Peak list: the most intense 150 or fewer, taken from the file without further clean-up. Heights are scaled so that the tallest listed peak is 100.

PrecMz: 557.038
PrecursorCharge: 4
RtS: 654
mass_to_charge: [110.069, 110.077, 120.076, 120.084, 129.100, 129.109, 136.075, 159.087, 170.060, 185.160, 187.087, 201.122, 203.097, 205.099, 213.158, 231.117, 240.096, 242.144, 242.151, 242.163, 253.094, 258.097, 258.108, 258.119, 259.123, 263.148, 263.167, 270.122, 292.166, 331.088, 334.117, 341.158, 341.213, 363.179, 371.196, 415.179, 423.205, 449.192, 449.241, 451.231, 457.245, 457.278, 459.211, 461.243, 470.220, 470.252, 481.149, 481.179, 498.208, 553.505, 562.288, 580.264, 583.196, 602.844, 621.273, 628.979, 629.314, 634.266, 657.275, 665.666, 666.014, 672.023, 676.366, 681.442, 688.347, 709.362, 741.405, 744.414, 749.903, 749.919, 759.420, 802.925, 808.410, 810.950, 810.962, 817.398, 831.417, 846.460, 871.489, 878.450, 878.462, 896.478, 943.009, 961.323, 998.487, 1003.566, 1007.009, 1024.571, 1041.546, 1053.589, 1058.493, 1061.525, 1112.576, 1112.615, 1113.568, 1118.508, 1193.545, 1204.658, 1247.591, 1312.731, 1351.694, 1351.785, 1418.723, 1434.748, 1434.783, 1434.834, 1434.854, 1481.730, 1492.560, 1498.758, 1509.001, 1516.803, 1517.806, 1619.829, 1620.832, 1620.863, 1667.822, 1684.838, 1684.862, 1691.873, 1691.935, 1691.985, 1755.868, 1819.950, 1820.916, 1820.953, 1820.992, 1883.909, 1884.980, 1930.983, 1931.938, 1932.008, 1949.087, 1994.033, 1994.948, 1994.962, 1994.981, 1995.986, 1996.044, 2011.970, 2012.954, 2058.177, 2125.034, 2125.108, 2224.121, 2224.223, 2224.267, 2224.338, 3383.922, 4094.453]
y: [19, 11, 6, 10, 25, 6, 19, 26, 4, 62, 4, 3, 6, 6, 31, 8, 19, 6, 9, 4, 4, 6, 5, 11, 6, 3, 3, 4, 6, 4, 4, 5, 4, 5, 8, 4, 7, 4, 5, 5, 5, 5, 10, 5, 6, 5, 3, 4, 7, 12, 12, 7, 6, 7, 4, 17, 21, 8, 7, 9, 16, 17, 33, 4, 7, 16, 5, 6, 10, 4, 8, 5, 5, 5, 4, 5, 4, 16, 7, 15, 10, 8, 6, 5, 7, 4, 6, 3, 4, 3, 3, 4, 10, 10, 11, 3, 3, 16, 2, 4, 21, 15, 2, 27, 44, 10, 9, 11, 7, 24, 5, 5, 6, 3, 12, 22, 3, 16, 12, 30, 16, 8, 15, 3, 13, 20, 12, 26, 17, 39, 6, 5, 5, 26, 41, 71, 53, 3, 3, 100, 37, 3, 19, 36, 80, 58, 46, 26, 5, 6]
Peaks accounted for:
363.179,y3
457.245,y7²⁺
1204.658,y9
602.844,y9²⁺
1351.694,y10
676.366,y10²⁺
451.231,y10³⁺
1498.758,y11
749.903,y11²⁺
1684.838,y12
562.288,y12³⁺
1755.868,y13
878.450,y13²⁺
1884.980,y14
628.979,y14³⁺
1007.009,y15²⁺
709.362,y16³⁺
213.158,b2
341.213,b3
470.252,b4
759.420,y6-NH3
896.478,y7-NH3
1024.571,y8-NH3
1434.748,y11-CH4SO
1481.730,y11-NH3
1620.832,y12-CH4SO
1667.822,y12-NH3
1691.873,y13-CH4SO
1820.916,y14-CH4SO
1994.962,y15-H2O
998.487,y15-NH3²⁺
185.160,a2
371.196,int(LQE)
110.069,H immonium
120.084,F immonium
136.075,Y immonium
629.314,y14³⁺ iso1
1995.986,y15-H2O iso1
Peptide candidates: {"VLQEAWM[+15.9949]FYKHTRRKES": 0.99}
Modified residues: oxidation on M7 | Formula: C100H153N29O27S | Calculated monoisotopic mass: 2224.1211 Da | Intensity explained: 32% | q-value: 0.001 | From protein: Intermediate conductance calcium-activated potassium channel protein 4 (KCNN4, O15554) | Position in protein: 318-334 | Taxon: Homo sapiens | Residues whose order the peaks leave open: Y9-K10, H11-R14, K15-S17

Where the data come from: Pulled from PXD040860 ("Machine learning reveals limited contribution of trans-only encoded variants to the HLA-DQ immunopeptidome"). The sample under study is from Homo sapiens. Sample conditions: run type: fraction series; strain: IHW09060; material: HLA-homozygous B lymphoblastoid cells; medium: RPMI with 15% fetal bovine serum and sodium pyruvate; extract: HLA-DQ-bound peptides (SPVL3 antibody affinity eluate); fraction: RP-HPLC fraction 21. Measurement was carried out with no protease digestion. The mass spectrometer was TripleTOF 5600.